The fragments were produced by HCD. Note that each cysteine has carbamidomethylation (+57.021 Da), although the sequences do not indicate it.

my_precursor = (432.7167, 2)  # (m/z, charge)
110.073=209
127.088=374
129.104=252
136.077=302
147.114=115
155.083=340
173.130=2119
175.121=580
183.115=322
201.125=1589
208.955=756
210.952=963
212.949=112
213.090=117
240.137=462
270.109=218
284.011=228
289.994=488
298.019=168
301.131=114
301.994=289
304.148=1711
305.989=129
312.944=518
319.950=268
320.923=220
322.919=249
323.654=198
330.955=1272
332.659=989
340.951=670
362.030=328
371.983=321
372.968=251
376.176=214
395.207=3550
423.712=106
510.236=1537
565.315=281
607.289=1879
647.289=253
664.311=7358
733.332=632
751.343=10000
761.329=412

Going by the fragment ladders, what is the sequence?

The 2+ precursor at m/z 432.7167 corresponds to a neutral mass of 863.419 Da.

For the y series, read from the C-terminus and start from water plus a proton (19.018):
y1 175.121: +156.103 = R
y3 395.207: +220.086 = a mass that would fit G + Y
y4 510.236: +115.029 = D
y5 607.289: +97.053 = P
y6 664.311: +57.022 = G
y7 751.343: +87.032 = S
Last y ion to whole peptide (MH+): 113.08 = L/I

Partial sequence: LSGPD{220.086}R. Read L as L or I.

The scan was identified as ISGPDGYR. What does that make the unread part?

The gap of 220.086 is GY, calculated 220.085.
Whole peptide: calculated 863.414 Da, measured 863.419.

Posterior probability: 99%
Annotation:
| m/z | ion |
|---|---|
| 175.12 | y1 |
| 395.21 | y3 |
| 510.24 | y4 |
| 607.29 | y5 |
| 304.15 | y5(2+) |
| 664.31 | y6 |
| 332.66 | y6(2+) |
| 751.34 | y7 |
| 376.18 | y7(2+) |
| 201.13 | b2 |
| 647.29 | y6-NH3 |
| 323.65 | y6-H2O(2+) |
| 733.33 | y7-H2O |
| 183.12 | b2-H2O |
| 240.14 | b3-H2O |
| 173.13 | a2 |
| 423.71 | prec-H2O(2+) |
| 127.09 | int GP-CO |
| 155.08 | int GP |
| 213.09 | int PD |
| 270.11 | int GPD |
| 136.08 | Y immonium |